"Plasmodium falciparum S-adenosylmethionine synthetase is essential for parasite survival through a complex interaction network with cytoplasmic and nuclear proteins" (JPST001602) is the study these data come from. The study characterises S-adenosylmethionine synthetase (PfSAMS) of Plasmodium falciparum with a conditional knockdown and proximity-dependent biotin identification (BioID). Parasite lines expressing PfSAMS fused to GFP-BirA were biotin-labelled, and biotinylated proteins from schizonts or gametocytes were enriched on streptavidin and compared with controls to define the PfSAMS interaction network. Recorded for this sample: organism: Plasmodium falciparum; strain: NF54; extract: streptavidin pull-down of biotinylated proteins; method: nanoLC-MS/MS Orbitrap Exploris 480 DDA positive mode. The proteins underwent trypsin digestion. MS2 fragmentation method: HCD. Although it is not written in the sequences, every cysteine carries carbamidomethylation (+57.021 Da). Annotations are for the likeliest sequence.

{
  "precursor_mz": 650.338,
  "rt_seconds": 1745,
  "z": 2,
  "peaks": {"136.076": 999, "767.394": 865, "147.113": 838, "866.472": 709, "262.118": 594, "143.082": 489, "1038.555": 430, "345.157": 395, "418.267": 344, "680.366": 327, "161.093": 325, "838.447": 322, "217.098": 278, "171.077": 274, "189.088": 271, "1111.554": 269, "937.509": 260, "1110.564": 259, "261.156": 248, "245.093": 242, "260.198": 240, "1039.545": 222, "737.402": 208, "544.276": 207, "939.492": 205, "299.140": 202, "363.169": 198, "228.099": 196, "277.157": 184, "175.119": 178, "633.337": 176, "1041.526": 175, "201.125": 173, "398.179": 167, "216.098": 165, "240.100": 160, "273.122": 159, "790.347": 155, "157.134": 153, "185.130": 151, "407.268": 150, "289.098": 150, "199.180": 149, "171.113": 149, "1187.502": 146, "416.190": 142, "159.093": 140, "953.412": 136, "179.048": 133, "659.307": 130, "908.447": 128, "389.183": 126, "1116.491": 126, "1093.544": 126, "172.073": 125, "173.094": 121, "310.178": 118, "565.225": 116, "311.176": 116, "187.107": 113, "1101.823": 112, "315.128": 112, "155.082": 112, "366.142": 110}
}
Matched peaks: y1 at 147.113, b2-NH3 at 245.093, y2 at 260.198, b2 at 262.118, b3-H2O at 345.157, b3 at 363.169, b4-H2O at 416.190, y4 at 418.267, y6 at 680.366, y7 at 767.394, y8 at 866.472, y9 at 937.509, y10 at 1038.555
Suggested sequence: FNTAVSFDGTIK
Probability correct: 0.99
PTMs: none | Calculated monoisotopic mass: 1298.6507 Da | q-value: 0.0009 | Precursor neutral mass: 1298.661 Da